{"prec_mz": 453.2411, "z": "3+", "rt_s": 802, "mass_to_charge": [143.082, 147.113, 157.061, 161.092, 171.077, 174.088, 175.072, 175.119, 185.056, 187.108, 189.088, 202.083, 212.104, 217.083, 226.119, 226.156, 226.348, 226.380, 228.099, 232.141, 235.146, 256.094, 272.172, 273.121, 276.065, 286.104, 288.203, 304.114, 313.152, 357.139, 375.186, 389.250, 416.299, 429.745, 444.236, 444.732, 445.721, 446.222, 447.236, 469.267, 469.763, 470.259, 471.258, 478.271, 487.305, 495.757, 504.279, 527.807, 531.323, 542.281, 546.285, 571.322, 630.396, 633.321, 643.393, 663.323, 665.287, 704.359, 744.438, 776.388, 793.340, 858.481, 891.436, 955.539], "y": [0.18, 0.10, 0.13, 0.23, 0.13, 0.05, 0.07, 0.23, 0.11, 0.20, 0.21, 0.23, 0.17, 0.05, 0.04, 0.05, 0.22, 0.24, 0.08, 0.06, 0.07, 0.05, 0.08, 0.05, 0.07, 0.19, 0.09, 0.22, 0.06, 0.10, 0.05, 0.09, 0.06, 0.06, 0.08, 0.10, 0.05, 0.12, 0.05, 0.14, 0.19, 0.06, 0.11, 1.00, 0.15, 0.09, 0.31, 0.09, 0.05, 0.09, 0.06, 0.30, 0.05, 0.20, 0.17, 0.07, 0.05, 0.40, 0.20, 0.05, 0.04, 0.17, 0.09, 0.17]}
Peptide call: STDVPNTGVSKPR
ID confidence: confident, 99%
Modifications: none; Error: +1.3 ppm; Backbone bonds with an ion: 9 of 12; Taxon: Homo sapiens; Measured neutral mass: 1356.701 Da; Stretches of unproven order: S1-T2, G8-V9, S10-K11
Fragment matches: {"a2": 161.092, "b2-H2O": 171.077, "y1": 175.119, "int(VS)": 187.108, "b2": 189.088, "int(PN)": 212.104, "int(TD)": 217.083, "int(KP)": 226.156, "y4-H2O^2": 235.146, "y2": 272.172, "b3-H2O": 286.104, "b3": 304.114, "int(PNT)": 313.152, "y8^2": 429.745, "parent-H2O^3": 447.236, "y9-H2O^2": 469.267, "y9-NH3^2": 469.763, "y9^2": 478.271, "y4": 487.305, "y10^2": 527.807, "y6": 643.393, "y7": 744.438, "y8": 858.481, "y9": 955.539}
Likely also present: SNAEDTLR, charge 2, m/z 453.22; its peaks: b2 202.083, b3 273.121, y2 288.203, y3 389.250, y4 504.279, y5 633.321, y6 704.359

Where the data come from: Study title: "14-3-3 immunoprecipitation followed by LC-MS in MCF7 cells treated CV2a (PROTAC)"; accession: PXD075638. The sample analysed here came from Homo sapiens. Sample details: strain: MCF7; material: cells; extract: pan-14-3-3 immunoprecipitation. Proteins were subjected to digestion with trypsin. Fragmentation was carried out by HCD, with Orbitrap Exploris 480 as the instrument.